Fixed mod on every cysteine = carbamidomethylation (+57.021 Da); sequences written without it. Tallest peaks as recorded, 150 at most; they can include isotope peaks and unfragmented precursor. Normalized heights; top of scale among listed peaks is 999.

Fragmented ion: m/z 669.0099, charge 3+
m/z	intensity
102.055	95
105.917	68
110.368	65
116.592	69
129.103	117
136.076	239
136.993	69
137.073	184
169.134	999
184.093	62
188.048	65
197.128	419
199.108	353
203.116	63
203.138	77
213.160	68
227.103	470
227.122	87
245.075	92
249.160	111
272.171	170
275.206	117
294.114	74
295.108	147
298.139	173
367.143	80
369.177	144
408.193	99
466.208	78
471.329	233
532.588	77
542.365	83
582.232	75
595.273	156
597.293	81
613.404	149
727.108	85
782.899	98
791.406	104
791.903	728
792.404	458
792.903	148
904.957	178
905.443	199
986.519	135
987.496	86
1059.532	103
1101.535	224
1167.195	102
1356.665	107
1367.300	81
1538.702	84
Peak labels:
102.06,Imm-E
129.10,y1-H2O
169.13,a2
197.13,b2
199.11,internal-PE-CO
227.10,internal-PE
245.08,internal-DE
275.21,y2
298.14,internal-PEA
369.18,internal-PEAA
471.33,y4
542.37,y5
595.27,internal-PEPEAA
613.40,y6
782.90,y15-H2O(2+)
791.41,b8
791.90,y15(2+)
792.40,y15(2+) M+1
792.90,y15(2+) M+2
904.96,y17(2+)
986.52,y9
1101.54,y10
Peptide candidates:
1. PVPEPEAALDDEEAAPVKK: very high, 99%
PTMs: none
Chemical formula: C88H141N21O32
Monoisotopic mass: 2004.0052 Da
Mass error: +1.4 ppm
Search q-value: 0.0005
From protein: EF1Bgamma class glutathione S-transferase (EF1Bgamma4, A9T682)
Position in protein: 249-267
Taxon: Physcomitrium patens
Observed mass: 2004.008 Da
Stretches of unproven order: P1-V2, P3-E4, P5-A8, D11-E13, P16-V17

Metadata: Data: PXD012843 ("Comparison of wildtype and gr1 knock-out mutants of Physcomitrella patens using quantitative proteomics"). Species sampled: Physcomitrium patens. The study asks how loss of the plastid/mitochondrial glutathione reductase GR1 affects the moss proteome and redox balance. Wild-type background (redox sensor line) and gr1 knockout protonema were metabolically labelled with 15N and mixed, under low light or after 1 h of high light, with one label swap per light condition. Experimental condition: material: protonema; treatment: low light; mixed genotypes: wild type background (plastid roGFP2 sensor line) and gr1 knockout. Digestion enzyme: trypsin. Measured on Q Exactive (HCD).